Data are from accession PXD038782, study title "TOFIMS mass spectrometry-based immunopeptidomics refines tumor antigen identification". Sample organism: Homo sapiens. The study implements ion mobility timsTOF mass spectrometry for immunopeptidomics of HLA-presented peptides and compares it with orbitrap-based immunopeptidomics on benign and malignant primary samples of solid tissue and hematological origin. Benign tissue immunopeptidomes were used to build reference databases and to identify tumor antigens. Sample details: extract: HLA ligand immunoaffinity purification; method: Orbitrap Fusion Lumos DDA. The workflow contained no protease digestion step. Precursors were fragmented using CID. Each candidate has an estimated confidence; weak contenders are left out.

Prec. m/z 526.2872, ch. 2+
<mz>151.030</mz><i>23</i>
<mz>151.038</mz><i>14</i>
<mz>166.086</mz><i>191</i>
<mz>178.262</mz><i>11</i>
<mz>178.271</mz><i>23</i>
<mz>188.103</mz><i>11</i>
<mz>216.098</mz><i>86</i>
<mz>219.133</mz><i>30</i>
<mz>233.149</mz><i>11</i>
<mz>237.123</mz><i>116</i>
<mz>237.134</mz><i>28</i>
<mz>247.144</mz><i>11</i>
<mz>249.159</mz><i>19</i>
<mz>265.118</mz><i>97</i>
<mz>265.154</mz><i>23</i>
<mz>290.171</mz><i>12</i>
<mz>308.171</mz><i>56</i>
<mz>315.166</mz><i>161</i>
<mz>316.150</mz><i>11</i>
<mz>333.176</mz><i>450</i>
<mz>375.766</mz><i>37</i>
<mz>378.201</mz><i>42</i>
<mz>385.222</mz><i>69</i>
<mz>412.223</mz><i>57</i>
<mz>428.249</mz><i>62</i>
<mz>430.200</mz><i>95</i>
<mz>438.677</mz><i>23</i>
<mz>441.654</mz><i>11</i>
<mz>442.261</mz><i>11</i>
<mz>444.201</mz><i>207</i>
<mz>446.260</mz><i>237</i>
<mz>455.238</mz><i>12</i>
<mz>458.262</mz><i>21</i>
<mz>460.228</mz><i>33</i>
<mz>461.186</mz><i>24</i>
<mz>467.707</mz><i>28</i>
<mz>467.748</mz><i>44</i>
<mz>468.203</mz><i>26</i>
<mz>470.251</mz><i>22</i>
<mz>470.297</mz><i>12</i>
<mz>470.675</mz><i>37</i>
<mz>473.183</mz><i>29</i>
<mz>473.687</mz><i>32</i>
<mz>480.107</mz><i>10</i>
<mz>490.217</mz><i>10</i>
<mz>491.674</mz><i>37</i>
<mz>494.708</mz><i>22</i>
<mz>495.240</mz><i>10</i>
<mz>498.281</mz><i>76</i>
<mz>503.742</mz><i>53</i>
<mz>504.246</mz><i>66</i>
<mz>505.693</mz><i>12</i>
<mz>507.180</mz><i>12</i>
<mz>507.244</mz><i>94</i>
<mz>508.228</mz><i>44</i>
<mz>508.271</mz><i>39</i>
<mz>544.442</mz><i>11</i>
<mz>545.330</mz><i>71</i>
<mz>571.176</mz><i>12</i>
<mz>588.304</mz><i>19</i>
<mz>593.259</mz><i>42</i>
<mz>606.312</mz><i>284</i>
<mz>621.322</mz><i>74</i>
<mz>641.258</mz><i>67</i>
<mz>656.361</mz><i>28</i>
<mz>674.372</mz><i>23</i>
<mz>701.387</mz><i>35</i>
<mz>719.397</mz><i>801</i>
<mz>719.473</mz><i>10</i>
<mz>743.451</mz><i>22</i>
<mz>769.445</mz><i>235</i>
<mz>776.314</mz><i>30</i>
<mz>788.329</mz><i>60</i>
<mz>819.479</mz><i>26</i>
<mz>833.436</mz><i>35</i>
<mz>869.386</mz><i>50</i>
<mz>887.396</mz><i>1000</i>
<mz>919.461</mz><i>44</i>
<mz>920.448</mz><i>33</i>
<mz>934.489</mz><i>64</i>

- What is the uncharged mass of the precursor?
  Evaluating 2 × (m/z − 1.00728) gives 1050.560 Da.

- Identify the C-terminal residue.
  Valine, symbol V.

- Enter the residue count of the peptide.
  Its length is 9 residues.

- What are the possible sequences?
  {"TYLEVINTV": "very high"}

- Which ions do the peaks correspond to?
  719.40 = b6+, 333.18 = y3+, 606.31 = b5+, 446.26 = y4+, 769.45 = y7-H2O+, 315.17 = y3-H2O+, 237.12 = a2+, 265.12 = b2+, 507.24 = b4+, 216.10 = internal NT, 545.33 = y5+, 934.49 = b8+, 428.25 = y4-H2O+, 378.20 = b3+, 701.39 = b6-H2O+, 833.44 = b7+, 219.13 = y2+, 656.36 = y6-H2O+, 674.37 = y6+, 588.30 = b5-H2O+, 188.10 = internal NT-CO, 316.15 = y3-NH3+

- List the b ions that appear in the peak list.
  b2, b3, b4, b5, b6, b7 and b8.

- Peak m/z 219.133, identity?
  What appears at m/z 219.133 is y2+, namely the last 2 residues (TV), charge 1+.

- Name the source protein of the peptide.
  Sphingolipid delta(4)-desaturase DES1 (DEGS1, O15121), residues 183 to 191.

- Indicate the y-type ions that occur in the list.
  y2, y3, y4, y5 and y6.